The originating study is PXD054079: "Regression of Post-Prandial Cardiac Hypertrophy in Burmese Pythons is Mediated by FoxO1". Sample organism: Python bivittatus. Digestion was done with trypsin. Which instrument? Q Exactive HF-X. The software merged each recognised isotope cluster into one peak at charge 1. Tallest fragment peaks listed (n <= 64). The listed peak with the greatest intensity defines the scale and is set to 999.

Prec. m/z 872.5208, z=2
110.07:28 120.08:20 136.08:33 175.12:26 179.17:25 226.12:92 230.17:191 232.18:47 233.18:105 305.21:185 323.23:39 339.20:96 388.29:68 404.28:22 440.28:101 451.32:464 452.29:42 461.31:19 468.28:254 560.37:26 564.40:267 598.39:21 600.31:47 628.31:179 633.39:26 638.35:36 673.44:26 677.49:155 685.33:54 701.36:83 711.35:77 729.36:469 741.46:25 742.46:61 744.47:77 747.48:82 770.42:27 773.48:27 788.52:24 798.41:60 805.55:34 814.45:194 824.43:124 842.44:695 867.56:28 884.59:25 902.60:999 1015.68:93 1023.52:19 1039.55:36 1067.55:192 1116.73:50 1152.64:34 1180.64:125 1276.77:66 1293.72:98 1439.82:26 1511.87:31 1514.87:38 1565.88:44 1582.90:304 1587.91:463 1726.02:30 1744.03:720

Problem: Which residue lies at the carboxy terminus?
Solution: Lysine, symbol K.

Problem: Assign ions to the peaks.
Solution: 451.32 y1+ | 564.40 y2+ | 677.49 y3+ | 805.55 y4+ | 902.60 y5+ | 1015.68 y6+ | 1116.73 y7+ | 1276.77 y8+ | 468.28 b1+ | 628.31 b2+ | 729.36 b3+ | 842.44 b4+ | 1067.55 b6+ | 1180.64 b7+ | 1293.72 b8+ | 788.52 y4-NH3+ | 711.35 b3-H2O+ | 824.43 b4-H2O+ | 440.28 a1+ | 600.31 a2+ | 701.36 a3+ | 814.45 a4+ | 1039.55 a6+ | 1152.64 a7+ | 1744.03 p+ | 226.12 internal PQ | 339.20 internal LPQ | 452.29 internal LPQI | 136.08 immonium Y | 305.21 cleaved tag

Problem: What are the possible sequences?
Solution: (+304.21)-YC(+57.02)TLPQILK(+304.21)
ID confidence: 99%

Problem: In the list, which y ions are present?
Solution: y1, y2, y3, y4, y5, y6, y7 and y8.

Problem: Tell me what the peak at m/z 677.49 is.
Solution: m/z 677.49, ion y3+, the last 3 residues (ILK), charge 1+.

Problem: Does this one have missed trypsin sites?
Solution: Missed sites: 0.